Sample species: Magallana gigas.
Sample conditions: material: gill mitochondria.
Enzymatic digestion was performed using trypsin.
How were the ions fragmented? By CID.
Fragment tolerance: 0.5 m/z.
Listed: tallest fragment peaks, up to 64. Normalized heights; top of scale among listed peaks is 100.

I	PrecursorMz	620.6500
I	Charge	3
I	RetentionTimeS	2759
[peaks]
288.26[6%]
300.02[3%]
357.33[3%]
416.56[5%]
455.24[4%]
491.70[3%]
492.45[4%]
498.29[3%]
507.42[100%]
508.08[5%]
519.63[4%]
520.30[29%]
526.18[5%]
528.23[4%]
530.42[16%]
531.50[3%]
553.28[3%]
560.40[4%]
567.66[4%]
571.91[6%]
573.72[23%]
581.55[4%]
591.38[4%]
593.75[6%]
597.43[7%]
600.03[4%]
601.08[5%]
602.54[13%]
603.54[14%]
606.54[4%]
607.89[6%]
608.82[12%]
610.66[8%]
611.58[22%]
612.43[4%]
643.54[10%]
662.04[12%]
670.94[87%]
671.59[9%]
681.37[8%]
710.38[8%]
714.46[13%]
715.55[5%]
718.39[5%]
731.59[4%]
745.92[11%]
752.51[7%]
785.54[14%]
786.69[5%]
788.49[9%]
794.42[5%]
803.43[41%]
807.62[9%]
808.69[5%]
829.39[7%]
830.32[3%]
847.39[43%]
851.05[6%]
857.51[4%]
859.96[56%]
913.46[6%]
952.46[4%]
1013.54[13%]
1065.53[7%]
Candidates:
* LDQYPTEPQGDSVAIVK, probability 90%
Mods: none
Theoretical neutral mass: 1858.9313 Da
Backbone bonds with an ion: 7 of 16
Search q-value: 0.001
Neutral mass: 1858.928 Da
Residues whose order the peaks leave open: L1-Q3, P5-T6, P8-Q9, D11-V16
Labelled peaks:
| m/z | ion |
|---|---|
| 731.59 | y7 |
| 788.49 | y8 |
| 1013.54 | y10 |
| 507.42 | y10^2+ |
| 571.91 | y11^2+ |
| 670.94 | y13^2+ |
| 752.51 | y14^2+ |
| 357.33 | b3 |
| 520.30 | b4 |
| 718.39 | b6 |
| 847.39 | b7 |
| 857.51 | b16^2+ |
| 714.46 | y7-NH3 |
| 662.04 | y13-H2O^2+ |
| 829.39 | b7-H2O |
| 807.62 | y15-H2O^2+ or b15^2+ |
| 715.55 | y7-NH3 isotope |